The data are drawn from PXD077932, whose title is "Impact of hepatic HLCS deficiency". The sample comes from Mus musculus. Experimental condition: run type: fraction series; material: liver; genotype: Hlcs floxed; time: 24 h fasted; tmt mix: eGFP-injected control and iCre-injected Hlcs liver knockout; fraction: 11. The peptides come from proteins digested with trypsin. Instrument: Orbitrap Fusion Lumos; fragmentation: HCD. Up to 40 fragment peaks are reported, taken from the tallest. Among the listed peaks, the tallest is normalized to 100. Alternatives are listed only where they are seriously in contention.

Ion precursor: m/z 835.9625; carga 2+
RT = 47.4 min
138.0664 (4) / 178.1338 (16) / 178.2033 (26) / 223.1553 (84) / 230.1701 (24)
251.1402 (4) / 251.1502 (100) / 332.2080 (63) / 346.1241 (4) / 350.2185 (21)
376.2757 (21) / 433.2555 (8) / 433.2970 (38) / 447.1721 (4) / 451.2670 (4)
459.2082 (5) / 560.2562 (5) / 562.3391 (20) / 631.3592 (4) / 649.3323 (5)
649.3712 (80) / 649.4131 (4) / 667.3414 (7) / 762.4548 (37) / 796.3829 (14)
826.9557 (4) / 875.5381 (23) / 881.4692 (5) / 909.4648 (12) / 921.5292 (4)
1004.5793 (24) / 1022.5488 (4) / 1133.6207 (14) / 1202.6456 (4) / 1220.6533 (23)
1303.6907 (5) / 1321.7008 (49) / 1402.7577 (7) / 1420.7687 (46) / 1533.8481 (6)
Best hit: HLVTSEELISEGK(+229.16) (very high)
Calculated monoisotopic mass: 1669.9090 Da
Precursor mass error: +0.9 ppm
Bonds covered: 12 of 12
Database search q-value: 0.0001
Protein match: ADP-sugar pyrophosphatase (Nudt5, Q9JKX6)
Location: 14-26
Protein's organism: Mus musculus
Order not shown by the fragments: none
Matched peaks: b2 = 251.1502, a2 = 223.1553, y4 = 649.3712, b3-18 = 332.2080, y10 = 1321.7008, y11 = 1420.7687, y2 = 433.2970, y5 = 762.4548, tag ion = 230.1701, y7 = 1004.5793, y6 = 875.5381, y9 = 1220.6533, b3 = 350.2185, y1 = 376.2757, y3 = 562.3391, y8 = 1133.6207, b7 = 796.3829, b8 = 909.4648, b4-18 = 433.2555, y11-18 = 1402.7577, b6 = 667.3414, y12 = 1533.8481, y10-18 = 1303.6907, int. SEEL = 459.2082, a8 = 881.4692, b6-18 = 649.3323, p-18^2 = 826.9557, int. TSEE = 447.1721, y4-18 = 631.3592, b4 = 451.2670, int. SEE = 346.1241, b9 = 1022.5488, y9-18 = 1202.6456